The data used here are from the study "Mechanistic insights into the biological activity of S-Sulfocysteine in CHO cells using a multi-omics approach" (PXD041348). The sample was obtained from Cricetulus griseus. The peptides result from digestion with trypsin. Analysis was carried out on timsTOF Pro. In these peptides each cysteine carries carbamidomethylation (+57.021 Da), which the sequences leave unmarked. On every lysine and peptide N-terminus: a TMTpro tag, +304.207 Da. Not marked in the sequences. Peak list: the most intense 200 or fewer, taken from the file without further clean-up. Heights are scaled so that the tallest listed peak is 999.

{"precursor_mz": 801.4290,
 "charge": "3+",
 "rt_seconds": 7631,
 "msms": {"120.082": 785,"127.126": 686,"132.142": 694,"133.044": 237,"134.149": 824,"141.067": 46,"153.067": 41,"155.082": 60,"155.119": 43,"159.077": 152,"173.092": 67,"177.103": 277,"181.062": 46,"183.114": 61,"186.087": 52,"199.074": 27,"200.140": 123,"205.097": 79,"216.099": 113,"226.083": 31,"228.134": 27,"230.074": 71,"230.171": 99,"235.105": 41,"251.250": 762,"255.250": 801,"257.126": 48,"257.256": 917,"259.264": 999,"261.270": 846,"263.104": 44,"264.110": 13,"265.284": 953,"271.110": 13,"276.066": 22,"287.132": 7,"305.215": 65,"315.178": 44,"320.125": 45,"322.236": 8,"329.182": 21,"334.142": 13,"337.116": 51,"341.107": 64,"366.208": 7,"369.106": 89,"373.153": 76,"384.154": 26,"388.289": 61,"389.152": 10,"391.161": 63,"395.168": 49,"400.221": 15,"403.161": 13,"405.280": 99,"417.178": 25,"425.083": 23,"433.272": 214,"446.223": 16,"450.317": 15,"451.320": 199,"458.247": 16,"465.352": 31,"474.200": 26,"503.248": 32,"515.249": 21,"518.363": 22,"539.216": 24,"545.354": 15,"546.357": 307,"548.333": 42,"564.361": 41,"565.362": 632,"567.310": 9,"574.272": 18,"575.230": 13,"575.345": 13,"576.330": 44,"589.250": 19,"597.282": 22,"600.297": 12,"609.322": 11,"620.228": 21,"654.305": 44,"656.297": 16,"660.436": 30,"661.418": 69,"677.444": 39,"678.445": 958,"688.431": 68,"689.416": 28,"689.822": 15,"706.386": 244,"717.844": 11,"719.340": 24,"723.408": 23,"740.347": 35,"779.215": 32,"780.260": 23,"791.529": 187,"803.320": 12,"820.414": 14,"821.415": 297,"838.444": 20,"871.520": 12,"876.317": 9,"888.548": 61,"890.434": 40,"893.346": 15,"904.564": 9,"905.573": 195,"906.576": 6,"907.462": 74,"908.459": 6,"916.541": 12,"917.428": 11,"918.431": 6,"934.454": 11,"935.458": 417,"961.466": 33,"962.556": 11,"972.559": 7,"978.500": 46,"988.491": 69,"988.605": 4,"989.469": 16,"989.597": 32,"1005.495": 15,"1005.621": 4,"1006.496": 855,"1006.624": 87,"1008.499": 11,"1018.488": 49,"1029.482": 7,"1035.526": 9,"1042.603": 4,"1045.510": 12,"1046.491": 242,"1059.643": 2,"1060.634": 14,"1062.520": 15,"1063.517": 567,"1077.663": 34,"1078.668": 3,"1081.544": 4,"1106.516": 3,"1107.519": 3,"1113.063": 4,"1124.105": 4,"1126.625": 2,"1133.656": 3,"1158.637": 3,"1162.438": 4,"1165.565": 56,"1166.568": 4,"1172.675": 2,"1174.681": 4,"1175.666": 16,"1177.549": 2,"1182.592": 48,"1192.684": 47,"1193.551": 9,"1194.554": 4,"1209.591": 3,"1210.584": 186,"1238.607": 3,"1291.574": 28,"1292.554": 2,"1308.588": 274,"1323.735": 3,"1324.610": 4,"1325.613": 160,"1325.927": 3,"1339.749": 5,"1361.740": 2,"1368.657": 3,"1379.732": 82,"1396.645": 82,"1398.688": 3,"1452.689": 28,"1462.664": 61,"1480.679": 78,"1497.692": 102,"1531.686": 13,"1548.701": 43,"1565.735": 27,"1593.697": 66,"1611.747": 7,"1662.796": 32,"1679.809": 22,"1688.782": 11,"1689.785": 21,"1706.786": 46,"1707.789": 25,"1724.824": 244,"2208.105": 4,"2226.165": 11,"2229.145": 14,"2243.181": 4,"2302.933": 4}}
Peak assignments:
y1 +K: 451.320
y2 +N: 565.362
y3 +L: 678.445
y4 +I: 791.529
y5 +N: 905.573
y6 +T: 1006.624
y7 +A: 1077.663
y8 +D: 1192.684
y9 +F: 1339.749
b1 +Q: 433.272
b2 +L: 546.357
b3 +C: 706.386
b4 +D: 821.415
b5 +N: 935.458
b6 +A: 1006.496
b7 +G: 1063.517
b8 +F: 1210.584
b9 +D: 1325.613
b10 +A: 1396.645
b11 +T: 1497.692
b12 +N: 1611.747
b13 +I: 1724.824
y2-NH3: 548.333
y3-H2O: 660.436
y3-NH3: 661.418
y5-NH3: 888.548
y6-H2O: 988.605
y6-NH3: 989.597
y7-H2O: 1059.643
y7-NH3: 1060.634
y8-H2O: 1174.681
y8-NH3: 1175.666
b6-H2O: 988.491
b6-NH3: 989.469
b7-H2O: 1045.510
b7-NH3: 1046.491
b8-NH3: 1193.551
b9-NH3: 1308.588
b11-NH3: 1480.679
a1: 405.280
a2: 518.363
a5: 907.462
a6: 978.500
a7: 1035.526
a8: 1182.592
a10: 1368.657
int. AT-H2O: 155.082
int. AT: 173.092
int. GF-CO: 177.103
int. NA: 186.087
int. NI-CO: 200.140
int. GF: 205.097
int. TN: 216.099
int. NI: 228.134
int. FD: 263.104
int. CD: 276.066
int. GFD: 320.125
int. TNI: 329.182
int. FDA: 334.142
int. LCD: 389.152
int. AGFD: 391.161
int. ATNI: 400.221
immonium F: 120.082
immonium C(cam): 133.044
cleaved tag: 305.215
tag reporter: 127.126
tag reporter: 132.142
tag reporter: 134.149
int. FD isotope: 264.110
y5 isotope: 906.576
a5 isotope: 908.459
y7 isotope: 1078.668
b8-NH3 isotope: 1194.554
Putative peptide: QLCDNAGFDATNILNK [99%]
Molecular formula: C91[13C]14H170N24[15N]4O33S
Mass error: +3.9 ppm
Cleavages seen: 15 of 15